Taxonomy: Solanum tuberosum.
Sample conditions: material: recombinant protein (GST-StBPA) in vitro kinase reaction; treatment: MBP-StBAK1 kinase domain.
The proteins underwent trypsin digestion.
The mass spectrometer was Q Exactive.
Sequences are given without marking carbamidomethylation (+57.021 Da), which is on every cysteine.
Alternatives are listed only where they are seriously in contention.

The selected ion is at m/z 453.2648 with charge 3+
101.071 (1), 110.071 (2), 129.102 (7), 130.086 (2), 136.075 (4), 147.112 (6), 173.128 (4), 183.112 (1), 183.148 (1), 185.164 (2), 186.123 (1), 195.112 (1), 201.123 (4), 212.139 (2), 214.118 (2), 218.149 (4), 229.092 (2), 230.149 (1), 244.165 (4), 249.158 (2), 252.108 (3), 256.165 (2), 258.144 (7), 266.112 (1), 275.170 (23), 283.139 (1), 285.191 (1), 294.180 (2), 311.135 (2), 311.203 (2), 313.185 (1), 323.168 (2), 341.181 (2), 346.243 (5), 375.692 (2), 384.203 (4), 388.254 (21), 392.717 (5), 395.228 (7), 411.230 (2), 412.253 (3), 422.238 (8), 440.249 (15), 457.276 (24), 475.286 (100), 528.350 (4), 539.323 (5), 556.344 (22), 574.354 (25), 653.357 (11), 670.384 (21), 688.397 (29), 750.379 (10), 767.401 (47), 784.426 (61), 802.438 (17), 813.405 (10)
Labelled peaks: y1 147.112, y2 218.149, y3 275.170, y4 388.254, y5 475.286, y6 574.354, y7 688.397, y8 802.438, b2 230.149, b4 457.276, b5 556.344, b6 670.384, b7 784.426, b7^2 392.717, y1-18 129.102, y1-17 130.086, y2-17 201.123, y3-17 258.144, b2-18 212.139, b3-18 311.203, b4-17 440.249, b6-17 653.357, b7-17 767.401, b7-17^2 384.203, a5 528.350, int(VN-28) 186.123, int(VN) 214.118, int(NN) 229.092, immonium Q 101.071
Interpretation: KTVQVNNVSLGAK
ID confidence: very high, 99%
Mods: none
Formula: C58H104N18O19
Monoisotopic mass: 1356.7725 Da
Precursor error: +0.0 ppm
Explained intensity: 84%
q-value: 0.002
Specificity: one end was not made by the enzyme